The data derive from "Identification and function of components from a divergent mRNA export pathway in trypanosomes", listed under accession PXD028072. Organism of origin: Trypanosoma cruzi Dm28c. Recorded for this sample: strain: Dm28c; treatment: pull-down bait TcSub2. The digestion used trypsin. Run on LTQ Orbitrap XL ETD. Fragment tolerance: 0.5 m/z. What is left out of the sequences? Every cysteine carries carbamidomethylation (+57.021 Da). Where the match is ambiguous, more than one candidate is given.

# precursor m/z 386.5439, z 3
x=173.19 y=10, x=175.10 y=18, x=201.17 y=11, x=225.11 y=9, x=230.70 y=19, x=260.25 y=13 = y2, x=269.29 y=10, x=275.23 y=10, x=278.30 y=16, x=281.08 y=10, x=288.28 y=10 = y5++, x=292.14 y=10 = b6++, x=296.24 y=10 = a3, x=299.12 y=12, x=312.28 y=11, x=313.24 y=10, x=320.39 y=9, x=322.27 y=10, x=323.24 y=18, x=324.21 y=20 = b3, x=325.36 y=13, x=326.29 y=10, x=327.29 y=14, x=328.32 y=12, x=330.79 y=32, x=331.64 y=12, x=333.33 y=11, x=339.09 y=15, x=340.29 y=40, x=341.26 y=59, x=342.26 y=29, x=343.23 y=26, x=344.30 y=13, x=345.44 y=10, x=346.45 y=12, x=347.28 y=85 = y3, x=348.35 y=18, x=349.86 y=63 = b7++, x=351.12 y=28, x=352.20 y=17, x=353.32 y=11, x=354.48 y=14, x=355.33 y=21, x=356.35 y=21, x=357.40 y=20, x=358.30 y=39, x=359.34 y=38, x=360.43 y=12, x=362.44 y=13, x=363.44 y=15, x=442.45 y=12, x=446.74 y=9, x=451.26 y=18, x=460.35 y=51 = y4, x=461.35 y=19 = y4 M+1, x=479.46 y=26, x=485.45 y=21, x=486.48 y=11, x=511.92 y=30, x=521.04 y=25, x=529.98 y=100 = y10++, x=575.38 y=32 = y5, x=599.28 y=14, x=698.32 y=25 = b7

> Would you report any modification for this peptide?
No modification to report.

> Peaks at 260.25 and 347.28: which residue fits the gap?
Gap 87.03: serine (S), residue mass 87.03.

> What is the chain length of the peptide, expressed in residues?
Number of residues: 11.

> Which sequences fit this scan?
VSHASTDISIK
Confidence: 99%

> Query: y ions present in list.
y2, y3, y4, y5 and y10.

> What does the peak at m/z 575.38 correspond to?
The peak at m/z 575.38 comes from y5, that is, the last 5 residues (DISIK), charge 1+.

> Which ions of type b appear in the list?
b3, b6 and b7.

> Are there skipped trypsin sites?
Missed cleavages: none.